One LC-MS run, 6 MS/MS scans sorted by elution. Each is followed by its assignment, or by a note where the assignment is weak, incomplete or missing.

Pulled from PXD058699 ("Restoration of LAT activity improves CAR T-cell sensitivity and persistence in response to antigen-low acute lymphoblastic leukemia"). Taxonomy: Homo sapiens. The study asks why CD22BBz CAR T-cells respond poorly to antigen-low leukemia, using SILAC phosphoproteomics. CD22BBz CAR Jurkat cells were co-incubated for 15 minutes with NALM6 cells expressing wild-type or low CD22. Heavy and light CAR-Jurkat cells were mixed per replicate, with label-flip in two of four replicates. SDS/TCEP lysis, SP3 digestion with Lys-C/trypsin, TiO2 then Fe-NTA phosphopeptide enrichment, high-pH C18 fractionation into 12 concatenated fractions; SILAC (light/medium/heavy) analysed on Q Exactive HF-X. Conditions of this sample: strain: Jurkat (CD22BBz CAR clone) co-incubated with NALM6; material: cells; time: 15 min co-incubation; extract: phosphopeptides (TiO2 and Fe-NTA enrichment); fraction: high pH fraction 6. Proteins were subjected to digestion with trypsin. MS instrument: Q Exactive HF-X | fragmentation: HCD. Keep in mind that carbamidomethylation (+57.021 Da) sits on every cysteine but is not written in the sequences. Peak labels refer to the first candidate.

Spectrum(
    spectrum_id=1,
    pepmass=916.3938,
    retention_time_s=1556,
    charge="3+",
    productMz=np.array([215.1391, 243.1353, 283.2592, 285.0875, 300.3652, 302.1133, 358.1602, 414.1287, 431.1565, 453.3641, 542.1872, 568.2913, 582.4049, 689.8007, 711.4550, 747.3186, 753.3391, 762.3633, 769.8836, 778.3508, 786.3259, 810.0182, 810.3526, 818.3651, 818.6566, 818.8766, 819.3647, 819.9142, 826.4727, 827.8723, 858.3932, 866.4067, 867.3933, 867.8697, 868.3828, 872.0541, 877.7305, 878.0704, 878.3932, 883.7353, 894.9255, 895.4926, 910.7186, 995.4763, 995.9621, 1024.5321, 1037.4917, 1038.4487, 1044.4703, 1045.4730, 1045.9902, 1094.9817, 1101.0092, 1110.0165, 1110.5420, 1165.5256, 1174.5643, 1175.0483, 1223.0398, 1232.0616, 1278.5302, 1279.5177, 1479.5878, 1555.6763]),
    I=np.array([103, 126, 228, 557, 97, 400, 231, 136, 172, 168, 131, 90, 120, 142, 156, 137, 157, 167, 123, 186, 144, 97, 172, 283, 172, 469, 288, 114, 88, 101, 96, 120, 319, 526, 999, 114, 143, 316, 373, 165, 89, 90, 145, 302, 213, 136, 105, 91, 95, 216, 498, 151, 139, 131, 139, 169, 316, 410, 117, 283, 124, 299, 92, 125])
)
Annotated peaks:
283.2592 y2 +K[Label:2H(4)]K[Label:2H(4)]
453.3641 y4 +AV
582.4049 y5 +E
711.4550 y6 +E
826.4727 y7 +D
1044.4703 y18²⁺
1094.9817 y19²⁺ +T
302.1133 b2 +WD
431.1565 b3 +E
895.4926 y8-H3PO4
1024.5321 y9-H3PO4
1555.6763 y14-H3PO4
778.3508 y14-H3PO4²⁺
894.9255 y16-H3PO4²⁺
995.4763 y18-H3PO4²⁺
1045.9902 y19-H3PO4²⁺
1110.0165 y20-H3PO4²⁺
1174.5643 y21-H3PO4²⁺
1232.0616 y22-H3PO4²⁺
542.1872 b4-NH3
1479.5878 b13-NH3
883.7353 prec-H3PO4³⁺
910.7186 prec-NH3³⁺
Peptide: WDEQTSNTK[Label:2H(4)]GDDDEES[Phospho]DEEAVK[Label:2H(4)]K[Label:2H(4)], 99%
Modified residues: a SILAC label on K9, phosphorylation on S16, a SILAC label on K22 and a SILAC label on K23
Protein match: U4/U6 small nuclear ribonucleoprotein Prp3 (PRPF3, O43395)

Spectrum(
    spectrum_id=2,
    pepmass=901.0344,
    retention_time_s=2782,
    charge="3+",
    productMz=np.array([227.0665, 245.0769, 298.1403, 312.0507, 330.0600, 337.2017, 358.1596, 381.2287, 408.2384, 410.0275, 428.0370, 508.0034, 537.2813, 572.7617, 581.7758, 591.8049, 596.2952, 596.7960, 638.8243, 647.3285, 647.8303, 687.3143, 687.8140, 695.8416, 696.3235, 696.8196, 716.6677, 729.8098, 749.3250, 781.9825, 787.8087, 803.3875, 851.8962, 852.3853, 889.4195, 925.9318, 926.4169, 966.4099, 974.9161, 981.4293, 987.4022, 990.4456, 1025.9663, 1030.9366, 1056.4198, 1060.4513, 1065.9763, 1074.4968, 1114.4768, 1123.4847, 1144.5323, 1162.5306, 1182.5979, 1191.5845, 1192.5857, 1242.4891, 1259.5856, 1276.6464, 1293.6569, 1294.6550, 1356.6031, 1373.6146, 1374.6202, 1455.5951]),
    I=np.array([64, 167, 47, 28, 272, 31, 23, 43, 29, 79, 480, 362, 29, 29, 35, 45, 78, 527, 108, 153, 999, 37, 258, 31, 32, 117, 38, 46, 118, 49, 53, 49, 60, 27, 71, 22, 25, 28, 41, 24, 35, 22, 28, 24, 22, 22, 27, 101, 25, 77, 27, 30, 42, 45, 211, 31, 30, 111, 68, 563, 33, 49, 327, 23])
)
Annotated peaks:
337.2017 y3 +GEK[Label:2H(4)]
408.2384 y4 +A
537.2813 y5 +E
987.4022 y9
781.9825 y21³⁺
245.0769 b2 +ED
358.1596 b3 +L
889.4195 y9-H3PO4
1056.4198 y10-H3PO4
974.9161 y18-H3PO4²⁺
1123.4847 y21-H3PO4²⁺
227.0665 b2-H2O
Peptide: EDLPAENGETK[Label:2H(4)]TEES[Phospho]PAS[Phospho]DEAGEK[Label:2H(4)], 85%
Modified residues: a SILAC label on K11, phosphorylation on S15, phosphorylation on S18 and a SILAC label on K24
Protein match: Non-histone chromosomal protein HMG-14 (HMGN1, P05114)

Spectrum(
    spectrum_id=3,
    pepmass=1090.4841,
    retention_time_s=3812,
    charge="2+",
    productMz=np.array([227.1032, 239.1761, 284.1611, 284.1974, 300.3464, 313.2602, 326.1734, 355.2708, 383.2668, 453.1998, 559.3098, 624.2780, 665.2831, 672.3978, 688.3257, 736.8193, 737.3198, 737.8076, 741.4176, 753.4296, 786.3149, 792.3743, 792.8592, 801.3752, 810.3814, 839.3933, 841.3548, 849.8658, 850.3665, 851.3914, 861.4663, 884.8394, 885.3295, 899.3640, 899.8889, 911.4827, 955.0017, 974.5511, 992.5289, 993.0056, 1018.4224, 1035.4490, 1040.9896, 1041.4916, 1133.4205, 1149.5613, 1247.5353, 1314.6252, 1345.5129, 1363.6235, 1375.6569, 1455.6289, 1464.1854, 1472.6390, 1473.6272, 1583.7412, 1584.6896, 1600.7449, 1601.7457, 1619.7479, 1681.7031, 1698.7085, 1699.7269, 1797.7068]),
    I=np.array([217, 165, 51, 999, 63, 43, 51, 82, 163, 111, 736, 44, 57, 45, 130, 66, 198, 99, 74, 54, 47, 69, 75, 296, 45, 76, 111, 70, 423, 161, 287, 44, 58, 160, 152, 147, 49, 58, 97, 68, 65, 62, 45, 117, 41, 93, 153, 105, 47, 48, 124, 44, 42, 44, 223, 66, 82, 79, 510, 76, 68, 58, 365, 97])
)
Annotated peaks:
313.2602 y2 +R[Label:13C(6)]K[Label:2H(4)]
1133.4205 y8
1345.5129 y10 +PD
786.3149 y12²⁺ +PE
1797.7068 y14 +PE
899.3640 y14²⁺
284.1974 b3 +ALV
383.2668 b4 +V
753.4296 y6-H3PO4
1035.4490 y8-H3PO4
1247.5353 y10-H3PO4
624.2780 y10-H3PO4²⁺
1473.6272 y12-H3PO4
737.3198 y12-H3PO4²⁺
1699.7269 y14-H3PO4
850.3665 y14-H3PO4²⁺
899.8889 y15-H3PO4²⁺
355.2708 a4
1041.4916 prec-H3PO4²⁺
227.1032 internal-PE
326.1734 internal-VPE
453.1998 internal-PEPE
665.2831 internal-PEPEPD
Peptide: ALVVPEPEPDS[Phospho]DS[Phospho]NQER[Label:13C(6)]K[Label:2H(4)], 90%
Modified residues: phosphorylation on S11, phosphorylation on S13, a heavy SILAC label on R17 and a SILAC label on K18
Protein match: E3 ubiquitin-protein ligase BRE1A (RNF20, Q5VTR2)

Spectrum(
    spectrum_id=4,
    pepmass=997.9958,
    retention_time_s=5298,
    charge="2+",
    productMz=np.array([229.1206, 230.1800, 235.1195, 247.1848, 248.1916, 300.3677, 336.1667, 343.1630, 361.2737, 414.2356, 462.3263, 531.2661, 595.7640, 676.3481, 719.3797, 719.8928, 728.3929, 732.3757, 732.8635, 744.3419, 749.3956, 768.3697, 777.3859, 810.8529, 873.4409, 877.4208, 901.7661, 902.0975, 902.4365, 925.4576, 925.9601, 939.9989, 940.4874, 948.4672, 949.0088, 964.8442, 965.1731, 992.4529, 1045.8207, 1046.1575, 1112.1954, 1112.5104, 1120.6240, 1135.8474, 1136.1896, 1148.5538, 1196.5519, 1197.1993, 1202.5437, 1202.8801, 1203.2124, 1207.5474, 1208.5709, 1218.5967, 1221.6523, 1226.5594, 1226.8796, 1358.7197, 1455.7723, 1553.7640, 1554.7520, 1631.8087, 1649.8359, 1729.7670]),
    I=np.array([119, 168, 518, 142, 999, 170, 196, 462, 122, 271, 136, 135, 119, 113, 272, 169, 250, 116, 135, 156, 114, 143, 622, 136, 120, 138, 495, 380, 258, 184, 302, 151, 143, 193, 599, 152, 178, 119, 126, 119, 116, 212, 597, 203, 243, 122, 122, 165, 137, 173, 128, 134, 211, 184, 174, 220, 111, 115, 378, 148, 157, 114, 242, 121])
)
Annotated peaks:
248.1916 y2 +PK[Label:2H(4)]
361.2737 y3 +L
462.3263 y4 +T
1218.5967 y10
1553.7640 y13 +PHT
229.1206 b2 +LD
343.1630 b3 +N
676.3481 b6 +VPH
777.3859 b7 +T
230.1800 y2-H2O
1120.6240 y10-H3PO4
1221.6523 y11-H3PO4
1358.7197 y12-H3PO4
1455.7723 y13-H3PO4
728.3929 y13-H3PO4²⁺
768.3697 y13-H2O²⁺
1649.8359 b15-H3PO4
1729.7670 b15-H2O
749.3956 a7
949.0088 prec-H3PO4²⁺
336.1667 internal-PHT
Peptide: LDNVPHTPSS[Phospho]YIETLPK[Label:2H(4)], 50%; LDNVPHTPS[Phospho]SYIETLPK[Label:2H(4)], 45%
Protein match: Nucleosome assembly protein 1-like 4 (NAP1L4, Q99733)

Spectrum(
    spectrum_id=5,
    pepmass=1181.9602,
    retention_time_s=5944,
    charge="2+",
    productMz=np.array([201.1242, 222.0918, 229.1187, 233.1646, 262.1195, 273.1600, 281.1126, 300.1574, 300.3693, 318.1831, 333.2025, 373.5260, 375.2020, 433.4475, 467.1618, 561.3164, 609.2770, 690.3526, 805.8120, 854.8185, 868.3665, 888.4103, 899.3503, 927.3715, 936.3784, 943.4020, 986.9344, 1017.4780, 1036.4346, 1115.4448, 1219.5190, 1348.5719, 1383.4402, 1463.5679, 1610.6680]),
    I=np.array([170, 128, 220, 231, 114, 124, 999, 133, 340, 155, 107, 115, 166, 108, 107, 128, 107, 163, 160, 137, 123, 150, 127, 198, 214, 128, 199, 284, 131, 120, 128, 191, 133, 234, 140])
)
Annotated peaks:
281.1126 y2 +FD
229.1187 b2 +VE
300.1574 b3 +A
561.3164 b5 +K[Label:2H(4)]E
690.3526 b6 +E
1115.4448 b9 +S[Phospho]EE
854.8185 b14²⁺
899.3503 y8-H2O
888.4103 b8-H3PO4
1017.4780 b9-H3PO4
1219.5190 b11-H3PO4
1348.5719 b12-H3PO4
1463.5679 b13-H3PO4
805.8120 b14-H3PO4²⁺
936.3784 b17-H3PO4²⁺
201.1242 a2
262.1195 internal-GFG
318.1831 internal-FGL
375.2020 internal-GFGL
467.1618 internal-DM[Oxidation]GF
Peptide: VEAK[Label:2H(4)]EES[Phospho]EESDEDM[Oxidation]GFGLFD, 95%
Modified residues: a SILAC label on K4, phosphorylation on S7 and oxidation on M14

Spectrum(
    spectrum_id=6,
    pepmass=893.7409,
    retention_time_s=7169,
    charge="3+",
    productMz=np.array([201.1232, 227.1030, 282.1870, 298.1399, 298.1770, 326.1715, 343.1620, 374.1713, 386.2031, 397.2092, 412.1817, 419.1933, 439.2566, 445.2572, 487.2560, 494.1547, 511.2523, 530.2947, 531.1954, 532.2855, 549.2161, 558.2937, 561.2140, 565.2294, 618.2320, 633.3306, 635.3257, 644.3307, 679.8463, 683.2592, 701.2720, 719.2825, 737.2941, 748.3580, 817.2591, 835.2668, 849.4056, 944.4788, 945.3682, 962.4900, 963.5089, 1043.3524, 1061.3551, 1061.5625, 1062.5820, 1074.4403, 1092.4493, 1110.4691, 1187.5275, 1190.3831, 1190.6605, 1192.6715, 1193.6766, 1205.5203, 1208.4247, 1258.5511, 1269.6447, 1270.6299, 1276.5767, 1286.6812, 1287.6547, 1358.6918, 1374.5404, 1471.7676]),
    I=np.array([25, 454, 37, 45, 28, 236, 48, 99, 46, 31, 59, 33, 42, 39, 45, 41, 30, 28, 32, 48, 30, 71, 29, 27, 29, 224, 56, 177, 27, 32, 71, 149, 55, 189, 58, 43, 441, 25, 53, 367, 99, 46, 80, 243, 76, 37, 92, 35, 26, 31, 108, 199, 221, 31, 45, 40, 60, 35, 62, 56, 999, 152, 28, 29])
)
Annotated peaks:
282.1870 y2 +TR[Label:13C(6)]
445.2572 y3 +Y
532.2855 y4 +S
633.3306 y5 +T
748.3580 y6 +D
849.4056 y7 +T
962.4900 y8 +L
1061.5625 y9 +V
1287.6547 y11 +PE
644.3307 y11²⁺
1358.6918 y12 +A
679.8463 y12²⁺
1471.7676 y13 +L
835.2668 b7
1061.3551 b9 +PE
1208.4247 b10 +F
944.4788 y8-H2O
1269.6447 y11-H2O
1270.6299 y11-NH3
635.3257 y11-H2O²⁺
419.1933 b4-H3PO4
737.2941 b7-H3PO4
817.2591 b7-H2O
1043.3524 b9-H2O
1110.4691 b10-H3PO4
1374.5404 b12-H2O
227.1030 internal-PE
298.1399 internal-APE
326.1715 internal-PEV
374.1713 internal-PEF
397.2092 internal-APEV
439.2566 internal-PEVL
487.2560 internal-PEFL
558.2937 internal-PEFLA
Peptide: TS[Phospho]TFCGTPEFLAPEVLTDTSYTR[Label:13C(6)], 40%; TSTFCGT[Phospho]PEFLAPEVLTDTSYTR[Label:13C(6)], 25%; TST[Phospho]FCGTPEFLAPEVLTDTSYTR[Label:13C(6)], 25%; T[Phospho]STFCGTPEFLAPEVLTDTSYTR[Label:13C(6)], 10%
Protein match: Serine/threonine-protein kinase N1 (PKN1, Q16512)